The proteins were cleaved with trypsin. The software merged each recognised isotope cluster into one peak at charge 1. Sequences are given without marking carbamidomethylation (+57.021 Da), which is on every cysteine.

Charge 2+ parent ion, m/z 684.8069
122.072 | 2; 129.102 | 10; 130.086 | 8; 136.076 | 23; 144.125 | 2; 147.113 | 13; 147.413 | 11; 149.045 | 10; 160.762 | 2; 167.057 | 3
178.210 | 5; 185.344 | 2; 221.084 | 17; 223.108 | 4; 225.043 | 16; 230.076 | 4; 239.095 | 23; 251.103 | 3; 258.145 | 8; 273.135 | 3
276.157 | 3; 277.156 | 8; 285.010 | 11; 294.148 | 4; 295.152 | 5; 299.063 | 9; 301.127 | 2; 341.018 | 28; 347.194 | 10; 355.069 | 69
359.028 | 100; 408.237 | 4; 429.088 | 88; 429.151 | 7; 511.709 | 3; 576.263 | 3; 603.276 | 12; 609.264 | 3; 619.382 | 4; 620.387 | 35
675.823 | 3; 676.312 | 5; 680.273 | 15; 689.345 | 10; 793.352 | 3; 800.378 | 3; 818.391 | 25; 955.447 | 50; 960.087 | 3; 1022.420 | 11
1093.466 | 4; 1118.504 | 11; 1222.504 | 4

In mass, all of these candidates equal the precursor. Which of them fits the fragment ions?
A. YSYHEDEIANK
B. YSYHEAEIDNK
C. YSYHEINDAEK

Option C. Matched b and y ions per candidate: 9 for A, 9 for B and 16 for C.

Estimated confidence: 99%
Fragment matches: 129.10 y1-H2O | 130.09 y1-NH3 | 136.08 Y immonium | 147.11 y1 | 223.11 a2 | 251.10 b2 | 258.15 y2-H2O | 276.16 y2 | 347.19 y3 | 511.71 b8^2+ | 576.26 y5 | 603.28 y10^2+ | 680.27 b5 | 689.35 y6 | 793.35 b6 | 800.38 y7-H2O | 818.39 y7 | 955.45 y8 | 1022.42 b8 | 1093.47 b9 | 1118.50 y9 | 1222.50 b10